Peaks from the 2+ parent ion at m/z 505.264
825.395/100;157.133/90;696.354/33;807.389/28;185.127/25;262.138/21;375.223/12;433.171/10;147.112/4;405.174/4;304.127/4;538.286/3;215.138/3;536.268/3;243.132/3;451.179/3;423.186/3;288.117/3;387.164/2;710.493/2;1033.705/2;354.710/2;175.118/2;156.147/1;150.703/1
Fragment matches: 147.112 = y1, 262.138 = y2, 375.223 = y3, 538.286 = y4, 696.354 = y6, 825.395 = y7, 185.127 = b2, 807.389 = y7-H2O, 157.133 = a2, 215.138 = int(IE-CO), 243.132 = int(IE), 288.117 = int(EGT), 451.179 = int(EGTY)
Interpretation: AIEGTYIDK (near certain)
Chemical formula: C45H72N10O16 | Intensity explained: 90% | Backbone bonds with an ion: 6 of 8 | Source protein: Small ribosomal subunit protein uS17 (RPS11, P62280) | Position in protein: 50-58 | Peptide ends: one end was not made by the enzyme

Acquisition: Origin (species): Homo sapiens. Recorded for this sample: strain: HCT116; material: cells; treatment: doxorubicin and biotin; dose: doxorubicin 1 µM; biotin 50 µM; time: 24 h; medium: McCoy's 5A with dialyzed FBS; extract: streptavidin enrichment of biotinylated proteins. Digestion was done with trypsin. MS/MS acquired on Q Exactive. Note that fragments of known charge are reported as if singly charged.